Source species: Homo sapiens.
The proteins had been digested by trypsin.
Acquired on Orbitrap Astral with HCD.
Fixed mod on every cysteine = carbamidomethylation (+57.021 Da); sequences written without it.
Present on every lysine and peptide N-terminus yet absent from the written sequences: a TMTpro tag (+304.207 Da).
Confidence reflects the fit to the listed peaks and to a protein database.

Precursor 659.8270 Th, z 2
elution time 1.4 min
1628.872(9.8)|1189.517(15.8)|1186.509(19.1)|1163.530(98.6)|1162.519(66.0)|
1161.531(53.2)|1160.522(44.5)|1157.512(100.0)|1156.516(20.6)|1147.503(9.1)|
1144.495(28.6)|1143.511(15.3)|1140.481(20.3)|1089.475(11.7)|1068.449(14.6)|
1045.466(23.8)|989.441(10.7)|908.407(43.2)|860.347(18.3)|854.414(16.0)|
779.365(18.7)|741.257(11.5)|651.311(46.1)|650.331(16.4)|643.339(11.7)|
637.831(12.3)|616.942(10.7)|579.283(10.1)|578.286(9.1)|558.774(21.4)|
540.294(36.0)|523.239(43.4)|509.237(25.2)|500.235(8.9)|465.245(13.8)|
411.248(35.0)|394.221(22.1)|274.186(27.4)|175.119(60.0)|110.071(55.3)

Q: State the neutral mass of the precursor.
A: 1317.639 Da, where the mass equals 2 times (m/z − 1.00728).

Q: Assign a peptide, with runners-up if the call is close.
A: CNAEEHVR [secure, 99%]

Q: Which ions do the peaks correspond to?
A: {"imm. H": 110.071, "y1": 175.119, "y2": 274.186, "y3-17": 394.221, "y3": 411.248, "b1": 465.245, "b6(2+)": 523.239, "y4": 540.294, "b2": 579.283, "b3": 650.331, "parent-17(2+)": 651.311, "b4": 779.365, "y7": 854.414, "b5": 908.407, "b6": 1045.466}

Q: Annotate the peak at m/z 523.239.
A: The ion b6(2+) accounts for m/z 523.239: the first 6 residues (CNAEEH), charge 2+.

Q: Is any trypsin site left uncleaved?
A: Missed cleavages: none.

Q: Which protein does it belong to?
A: Lysosome-associated membrane glycoprotein 1 (LAMP1, P11279), residues 338 to 345.